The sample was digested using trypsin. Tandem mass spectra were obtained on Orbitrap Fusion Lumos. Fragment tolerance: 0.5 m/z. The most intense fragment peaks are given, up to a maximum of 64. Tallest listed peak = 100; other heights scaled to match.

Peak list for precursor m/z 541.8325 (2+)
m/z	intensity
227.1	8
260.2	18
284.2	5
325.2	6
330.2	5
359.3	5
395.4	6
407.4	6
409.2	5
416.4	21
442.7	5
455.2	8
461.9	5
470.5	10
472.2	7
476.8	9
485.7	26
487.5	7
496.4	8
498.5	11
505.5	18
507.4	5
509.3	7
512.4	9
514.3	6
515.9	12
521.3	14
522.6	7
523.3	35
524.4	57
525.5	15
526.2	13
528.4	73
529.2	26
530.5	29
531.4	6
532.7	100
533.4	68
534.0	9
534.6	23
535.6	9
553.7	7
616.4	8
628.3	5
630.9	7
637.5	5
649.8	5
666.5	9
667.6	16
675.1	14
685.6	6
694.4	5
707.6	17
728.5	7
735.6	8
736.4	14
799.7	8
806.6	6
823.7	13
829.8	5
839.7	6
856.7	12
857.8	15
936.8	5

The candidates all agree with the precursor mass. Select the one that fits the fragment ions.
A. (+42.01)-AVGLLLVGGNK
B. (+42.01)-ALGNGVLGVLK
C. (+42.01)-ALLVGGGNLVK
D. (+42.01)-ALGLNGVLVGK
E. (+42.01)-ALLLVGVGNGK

B

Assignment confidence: firm
What each peak is: 227.1 b2; 260.2 y2; 284.2 b3; 359.3 y3; 416.4 y4; 455.2 b5; 485.7 y10++; 512.4 y5-NH3; 532.7 precursor-H2O++; 667.6 b7; 685.6 y7; 707.6 b8-NH3; 799.7 y8; 806.6 b9-NH3; 823.7 b9; 839.7 y9-NH3; 856.7 y9; 936.8 b10